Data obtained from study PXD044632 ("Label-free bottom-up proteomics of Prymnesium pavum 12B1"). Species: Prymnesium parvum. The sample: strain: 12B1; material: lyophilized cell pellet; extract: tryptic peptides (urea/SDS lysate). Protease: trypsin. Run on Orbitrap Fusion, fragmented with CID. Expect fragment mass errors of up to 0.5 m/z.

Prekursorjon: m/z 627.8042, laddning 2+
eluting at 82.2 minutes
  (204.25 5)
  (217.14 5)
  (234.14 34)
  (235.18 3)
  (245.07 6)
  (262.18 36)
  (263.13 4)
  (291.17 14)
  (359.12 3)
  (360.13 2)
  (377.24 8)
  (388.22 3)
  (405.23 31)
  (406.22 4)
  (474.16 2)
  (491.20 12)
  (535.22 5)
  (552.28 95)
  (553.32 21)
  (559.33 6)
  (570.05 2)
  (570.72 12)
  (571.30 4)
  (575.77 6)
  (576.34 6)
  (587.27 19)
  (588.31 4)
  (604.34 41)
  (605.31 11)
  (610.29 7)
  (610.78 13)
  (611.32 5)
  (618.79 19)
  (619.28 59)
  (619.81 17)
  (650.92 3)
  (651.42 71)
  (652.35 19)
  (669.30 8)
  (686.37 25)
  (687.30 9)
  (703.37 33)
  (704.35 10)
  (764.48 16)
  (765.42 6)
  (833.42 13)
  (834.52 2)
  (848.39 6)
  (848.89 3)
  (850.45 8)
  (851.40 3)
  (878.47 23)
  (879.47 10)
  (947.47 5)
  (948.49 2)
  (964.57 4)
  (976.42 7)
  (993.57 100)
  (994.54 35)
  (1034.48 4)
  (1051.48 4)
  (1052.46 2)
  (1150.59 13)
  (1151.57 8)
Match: NFDNLVFNSGK
Estimated confidence: 99%
PTMs: none
Monoisotopic mass: 1253.6041 Da
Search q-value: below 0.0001
Precursor neutral mass: 1253.594 Da
Stretches of unproven order: G10-K11
Peaks accounted for: {"y2+": 204.25, "y3+": 291.17, "y4+": 405.23, "y5+": 552.28, "y6+": 651.42, "y7+": 764.48, "y8+": 878.47, "y9+": 993.57, "y10++": 570.72, "b2+": 262.18, "b3+": 377.24, "b4+": 491.20, "b5+": 604.34, "b6+": 703.37, "b7+": 850.45, "b8+": 964.57, "b9+": 1051.48, "y4-NH3+": 388.22, "y5-NH3+": 535.22, "y9-NH3+": 976.42, "b2-NH3+": 245.07, "b3-H2O+": 359.12, "b4-NH3+": 474.16, "b5-NH3+": 587.27, "b6-NH3+": 686.37, "b7-NH3+": 833.42, "b8-NH3+": 947.47, "b9-NH3+": 1034.48, "a2+": 234.14, "a5+": 576.34, "precursor-H2O++": 619.28, "y4+ isotope": 406.22, "y5+ isotope": 553.32, "b5-NH3+ isotope": 588.31, "b5+ isotope": 605.31, "y6+ isotope": 652.35, "b6-NH3+ isotope": 687.30, "b6+ isotope": 704.35, "y7+ isotope": 765.42, "b7-NH3+ isotope": 834.52, "b7+ isotope": 851.40, "y8+ isotope": 879.47, "b8-NH3+ isotope": 948.49, "y9+ isotope": 994.54, "b9+ isotope": 1052.46}